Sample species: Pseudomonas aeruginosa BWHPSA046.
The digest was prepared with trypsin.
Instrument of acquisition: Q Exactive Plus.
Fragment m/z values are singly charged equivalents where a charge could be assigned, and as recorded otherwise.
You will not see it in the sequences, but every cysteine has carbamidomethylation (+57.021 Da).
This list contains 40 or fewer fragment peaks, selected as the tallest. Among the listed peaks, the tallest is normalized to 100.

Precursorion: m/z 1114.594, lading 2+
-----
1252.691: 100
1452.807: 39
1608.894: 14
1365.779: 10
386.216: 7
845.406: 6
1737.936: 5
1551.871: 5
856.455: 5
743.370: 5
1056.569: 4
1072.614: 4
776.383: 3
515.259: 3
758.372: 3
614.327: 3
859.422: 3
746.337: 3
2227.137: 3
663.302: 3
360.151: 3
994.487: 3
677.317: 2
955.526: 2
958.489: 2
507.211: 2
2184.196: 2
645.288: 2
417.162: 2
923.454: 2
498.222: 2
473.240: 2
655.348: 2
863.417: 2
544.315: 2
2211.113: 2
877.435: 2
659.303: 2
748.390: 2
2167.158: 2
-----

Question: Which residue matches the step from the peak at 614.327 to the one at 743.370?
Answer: That is a gap of 129.043, so it matches glutamate (E) (residue mass 129.043).

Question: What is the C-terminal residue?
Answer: Arginine (R)

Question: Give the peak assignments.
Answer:
y3+ +PNR: 386.216
y4+ +E: 515.259
y5+ +V: 614.327
y6+ +E: 743.370
y7+ +I: 856.455
y8+ +V: 955.526
y9+ +T: 1056.569
y11+ +PV: 1252.691
y12+ +I: 1365.779
y13+ +S: 1452.807
y14+ +V: 1551.871
y15+ +G: 1608.894
y16+ +E: 1737.936
b6+: 677.317
b7+ +V: 776.383
b8+ +S: 863.417
b4-H2O+: 473.240
b6-H2O+: 659.303
b7-H2O+: 758.372
b8-H2O+: 845.406
b9-H2O+: 958.489
a7+: 748.390
TEEG internal: 417.162
FTEE internal: 507.211

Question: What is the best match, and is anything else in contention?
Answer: IFTEEGVSIPVTVIEVEPNR
Reliability: firm